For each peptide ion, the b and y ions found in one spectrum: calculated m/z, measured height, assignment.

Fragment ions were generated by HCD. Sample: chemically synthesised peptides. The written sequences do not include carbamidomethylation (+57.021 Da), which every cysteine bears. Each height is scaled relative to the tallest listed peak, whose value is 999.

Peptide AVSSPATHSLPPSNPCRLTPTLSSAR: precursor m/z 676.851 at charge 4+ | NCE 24
1) 171.113; 173 = b2
2) 258.145; 27 = b3
3) 585.305; 333 = y16+++
4) 679.864; 40 = y12++
5) 731.405; 27 = y7
6) 780.402; 13 = y14++
7) 787.409; 200 = y22+++
8) 816.420; 93 = y23+++
9) 828.928; 107 = y15++
10) 845.431; 999 = y24+++
11) 877.454; 253 = y16++
12) 878.454; 146 = y25+++
13) 933.996; 13 = y17++
14) 951.489; 80 = b10
15) 977.512; 40 = y18++
16) 1046.042; 13 = y19++

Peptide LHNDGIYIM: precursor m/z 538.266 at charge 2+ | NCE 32
1) 150.058; 569 = y1
2) 251.150; 150 = b2
3) 263.142; 260 = y2
4) 365.193; 50 = b3
5) 426.206; 10 = y3
6) 480.220; 70 = b4
7) 537.242; 270 = b5
8) 650.326; 999 = b6
9) 813.389; 929 = b7
10) 926.473; 100 = b8

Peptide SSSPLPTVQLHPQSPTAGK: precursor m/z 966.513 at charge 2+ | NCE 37
1) 147.113; 70 = y1
2) 175.071; 20 = b2
3) 204.134; 150 = y2
4) 262.103; 50 = b3
5) 275.171; 160 = y3
6) 359.156; 130 = b4
7) 376.219; 60 = y4
8) 472.240; 40 = b5
9) 473.272; 370 = y5
10) 560.304; 270 = y6
11) 569.293; 20 = b6
12) 631.846; 40 = y12++
13) 670.341; 20 = b7
14) 682.370; 30 = y13++
15) 688.362; 50 = y7
16) 730.896; 180 = y14++
17) 785.415; 999 = y8
18) 835.965; 20 = y16++
19) 922.474; 160 = y9
20) 1035.558; 90 = y10
21) 1147.611; 50 = b11
22) 1163.617; 70 = y11
23) 1262.685; 60 = y12
24) 1363.733; 40 = y13
25) 1460.786; 260 = y14

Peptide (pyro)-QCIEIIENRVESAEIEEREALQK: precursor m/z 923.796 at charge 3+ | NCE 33
1) 147.113; 340 = y1
2) 272.070; 899 = b2
3) 275.171; 120 = y2
4) 372.722; 30 = y6++
5) 385.154; 999 = b3
6) 388.255; 60 = y3
7) 437.243; 70 = y7++
8) 459.293; 70 = y4
9) 514.197; 809 = b4
10) 558.306; 70 = y9++
11) 588.335; 20 = y5
12) 622.828; 20 = y10++
13) 627.281; 190 = b5
14) 658.346; 20 = y11++
15) 701.862; 30 = y12++
16) 740.365; 40 = b6
17) 744.436; 60 = y6
18) 766.384; 20 = y13++
19) 873.479; 120 = y7
20) 893.968; 30 = y15++
21) 950.990; 210 = y16++
22) 1002.521; 160 = y8
23) 1015.511; 260 = y17++
24) 1072.053; 410 = y18++
25) 1115.605; 120 = y9
26) 1128.595; 230 = y19++
27) 1139.551; 40 = b9
28) 1156.047; 30 = b19++
29) 1191.566; 90 = b20++
30) 1193.116; 210 = y20++
31) 1244.648; 70 = y10
32) 1248.108; 100 = b21++
33) 1312.137; 60 = b22++
34) 1315.685; 30 = y11
35) 1367.662; 50 = b11
36) 1402.717; 70 = y12
37) 1531.760; 30 = y13
38) 1654.774; 50 = b14

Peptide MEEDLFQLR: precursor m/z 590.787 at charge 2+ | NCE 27
1) 175.119; 120 = y1
2) 261.090; 869 = b2
3) 288.203; 160 = y2
4) 390.133; 130 = b3
5) 416.262; 270 = y3
6) 505.160; 140 = b4
7) 525.267; 20 = y8++
8) 563.330; 599 = y4
9) 618.244; 50 = b5
10) 676.414; 300 = y5
11) 765.312; 20 = b6
12) 791.441; 420 = y6
13) 920.484; 999 = y7
14) 1049.526; 320 = y8

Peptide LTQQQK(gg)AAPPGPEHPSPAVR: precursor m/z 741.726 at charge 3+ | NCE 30
1) 175.119; 20 = y1
2) 215.139; 20 = b2
3) 343.198; 10 = b3
4) 382.214; 30 = y7++
5) 471.256; 30 = b4
6) 495.262; 50 = y9++
7) 523.773; 30 = y10++
8) 572.299; 100 = y11++
9) 599.315; 40 = b5
10) 620.825; 999 = y12++
11) 626.362; 210 = y6
12) 656.344; 140 = y13++
13) 691.862; 100 = y14++
14) 763.421; 40 = y7
15) 799.408; 10 = b14++
16) 812.931; 110 = y15++
17) 841.453; 30 = b6
18) 876.961; 40 = y16++
19) 912.490; 10 = b7
20) 940.990; 40 = y17++
21) 983.527; 80 = b8
22) 989.516; 30 = y9
23) 1005.019; 20 = y18++
24) 1046.538; 20 = y10
25) 1143.591; 70 = y11
26) 1240.643; 70 = y12

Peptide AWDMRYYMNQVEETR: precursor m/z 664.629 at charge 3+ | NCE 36
1) 175.119; 470 = y1
2) 258.124; 290 = b2
3) 276.167; 859 = y2
4) 373.151; 170 = b3
5) 405.209; 360 = y3
6) 534.252; 999 = y4
7) 633.320; 749 = y5
8) 660.292; 160 = b5
9) 761.379; 270 = y6
10) 810.369; 460 = y12++
11) 823.356; 160 = b6
12) 867.882; 440 = y13++
13) 875.422; 390 = y7
14) 986.419; 260 = b7
15) 1006.462; 80 = y8
16) 1117.459; 130 = b8
17) 1169.526; 60 = y9
18) 1231.502; 60 = b9

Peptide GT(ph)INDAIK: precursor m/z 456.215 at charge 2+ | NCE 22
1) 147.113; 470 = y1
2) 239.043; 100 = b2
3) 260.197; 90 = y2
4) 331.234; 160 = y3
5) 337.198; 150 = y6++
6) 352.127; 120 = b3
7) 427.705; 20 = y7++
8) 446.261; 80 = y4
9) 560.304; 999 = y5
10) 673.388; 699 = y6

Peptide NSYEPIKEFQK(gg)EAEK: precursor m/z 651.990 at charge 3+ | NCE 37
1) 147.113; 390 = y1
2) 202.082; 579 = b2
3) 276.155; 220 = y2
4) 347.193; 450 = y3
5) 365.146; 370 = b3
6) 476.235; 360 = y4
7) 494.188; 40 = b4
8) 625.822; 649 = y9++
9) 682.364; 210 = y10++
10) 718.373; 509 = y5
11) 730.891; 999 = y11++
12) 795.412; 60 = y12++
13) 846.432; 290 = y6
14) 876.944; 40 = y13++
15) 920.460; 60 = y14++
16) 993.500; 599 = y7
17) 1122.543; 659 = y8
18) 1250.638; 519 = y9
19) 1363.722; 110 = y10
20) 1460.774; 120 = y11

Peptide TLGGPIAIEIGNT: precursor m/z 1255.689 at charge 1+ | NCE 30
1) 215.139; 102 = b2
2) 329.182; 119 = b4
3) 404.214; 152 = y4
4) 426.235; 135 = b5
5) 533.257; 51 = y5
6) 539.319; 271 = b6
7) 610.356; 999 = b7
8) 646.341; 68 = y6
9) 723.440; 491 = b8
10) 852.483; 576 = b9
11) 965.567; 119 = b10

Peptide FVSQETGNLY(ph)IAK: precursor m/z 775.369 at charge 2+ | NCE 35
1) 147.113; 300 = y1
2) 218.150; 480 = y2
3) 247.144; 819 = b2
4) 331.234; 400 = y3
5) 334.176; 150 = b3
6) 574.264; 949 = y4
7) 591.277; 80 = b5
8) 687.348; 360 = y5
9) 801.391; 250 = y6
10) 858.412; 739 = y7
11) 959.460; 999 = y8
12) 1088.502; 260 = y9
13) 1303.593; 360 = y11

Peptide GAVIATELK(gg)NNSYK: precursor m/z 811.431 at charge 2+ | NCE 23
1) 147.113; 160 = y1
2) 228.134; 519 = b3
3) 310.176; 150 = y2
4) 341.218; 350 = b4
5) 397.208; 150 = y3
6) 412.255; 410 = b5
7) 511.251; 180 = y4
8) 513.303; 150 = b6
9) 605.807; 80 = y9++
10) 625.294; 390 = y5
11) 641.325; 260 = y10++
12) 642.346; 160 = b7
13) 697.867; 599 = y11++
14) 747.402; 200 = y12++
15) 755.430; 160 = b8
16) 782.920; 120 = y13++
17) 867.432; 569 = y6
18) 980.516; 480 = y7
19) 997.568; 220 = b9
20) 1109.559; 430 = y8
21) 1210.606; 999 = y9
22) 1225.654; 70 = b11
23) 1281.643; 849 = y10
24) 1312.686; 90 = b12
25) 1394.727; 130 = y11
26) 1475.749; 140 = b13

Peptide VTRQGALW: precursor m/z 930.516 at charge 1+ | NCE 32
1) 205.097; 170 = y1
2) 318.181; 320 = y2
3) 357.224; 999 = b3
4) 485.283; 330 = b4
5) 613.342; 310 = b6
6) 726.426; 839 = b7